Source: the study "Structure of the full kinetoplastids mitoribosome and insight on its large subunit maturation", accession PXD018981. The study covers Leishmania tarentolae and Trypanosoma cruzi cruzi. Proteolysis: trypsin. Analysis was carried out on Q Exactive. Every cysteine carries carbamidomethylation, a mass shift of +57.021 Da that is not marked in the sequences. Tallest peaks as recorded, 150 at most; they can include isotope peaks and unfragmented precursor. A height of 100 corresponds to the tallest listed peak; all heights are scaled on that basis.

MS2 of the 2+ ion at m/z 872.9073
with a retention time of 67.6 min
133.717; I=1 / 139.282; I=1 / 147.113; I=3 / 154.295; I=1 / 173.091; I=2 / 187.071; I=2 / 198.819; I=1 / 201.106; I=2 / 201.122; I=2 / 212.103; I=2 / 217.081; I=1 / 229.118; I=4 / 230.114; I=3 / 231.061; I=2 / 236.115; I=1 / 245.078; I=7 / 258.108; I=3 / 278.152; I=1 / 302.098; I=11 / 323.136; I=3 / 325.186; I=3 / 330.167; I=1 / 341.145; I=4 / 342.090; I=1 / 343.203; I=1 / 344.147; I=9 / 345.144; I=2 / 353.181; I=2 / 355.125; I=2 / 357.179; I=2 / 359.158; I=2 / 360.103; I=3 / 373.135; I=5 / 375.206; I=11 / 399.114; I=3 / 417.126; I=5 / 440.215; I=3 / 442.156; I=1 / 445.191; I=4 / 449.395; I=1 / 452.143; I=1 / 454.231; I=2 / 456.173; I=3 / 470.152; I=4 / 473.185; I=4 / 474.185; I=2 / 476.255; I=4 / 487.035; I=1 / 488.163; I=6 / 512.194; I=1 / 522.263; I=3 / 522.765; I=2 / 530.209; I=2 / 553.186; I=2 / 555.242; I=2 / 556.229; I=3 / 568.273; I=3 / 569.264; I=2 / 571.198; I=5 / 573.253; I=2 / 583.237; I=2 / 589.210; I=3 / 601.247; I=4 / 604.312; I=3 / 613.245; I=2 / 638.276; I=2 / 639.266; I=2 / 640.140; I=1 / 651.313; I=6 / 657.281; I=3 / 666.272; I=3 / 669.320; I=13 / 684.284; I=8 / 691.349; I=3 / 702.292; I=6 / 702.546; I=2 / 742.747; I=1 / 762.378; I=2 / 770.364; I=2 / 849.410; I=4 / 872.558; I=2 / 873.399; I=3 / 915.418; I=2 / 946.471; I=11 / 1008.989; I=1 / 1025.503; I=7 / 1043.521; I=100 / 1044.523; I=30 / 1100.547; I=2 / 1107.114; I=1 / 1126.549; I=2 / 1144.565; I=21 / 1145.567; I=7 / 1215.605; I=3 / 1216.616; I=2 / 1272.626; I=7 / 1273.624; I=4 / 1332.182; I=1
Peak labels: y1 at 147.113; internal-AT at 173.091; internal-EG at 187.071; a2 at 201.122; internal-GAT-18 at 212.103; internal-DE-28 at 217.081; b2 at 229.118; internal-GAT at 230.114; internal-DD at 231.061; internal-DE at 245.078; internal-EGA at 258.108; y2 at 278.152; internal-DEG at 302.098; internal-DDE-18 at 342.090; b3 at 344.147; internal-PPSA at 353.181; internal-EGAT at 359.158; internal-DDE at 360.103; internal-DEGA at 373.135; y3 at 375.206; internal-DDEG at 417.126; internal-PPSAS at 440.215; a4 at 445.191; b4 at 473.185; b4 isotope at 474.185; y4 at 476.255; b5-18 at 512.194; y11^2+ at 522.263; y11^2+ isotope at 522.765; b5 at 530.209; a6 at 573.253; b6-18 at 583.237; b6 at 601.247; y6 at 604.312; b7-18 at 684.284; y7 at 691.349; b7 at 702.292; y8 at 762.378; y9 at 849.410; y10 at 946.471; y11-18 at 1025.503; y11 at 1043.521; y11 isotope at 1044.523; y12-18 at 1126.549; y12 at 1144.565; y12 isotope at 1145.567; y13 at 1215.605; y13 isotope at 1216.616; y14 at 1272.626; y14 isotope at 1273.624
Best match: LDDEGATPPSASGATPMK
Confidence in the match: firm
Elemental formula: C72H117N19O29S | Precursor error: +0.9 ppm | Share of listed intensity explained: 74% | Bonds covered: 15 of 17 | From protein: Uncharacterized protein (LtaPh_3535400, A0A640KU25) | Location: 306-323 | Precursor neutral mass: 1743.800 Da | Stretches of unproven order: L1-D2, G13-A14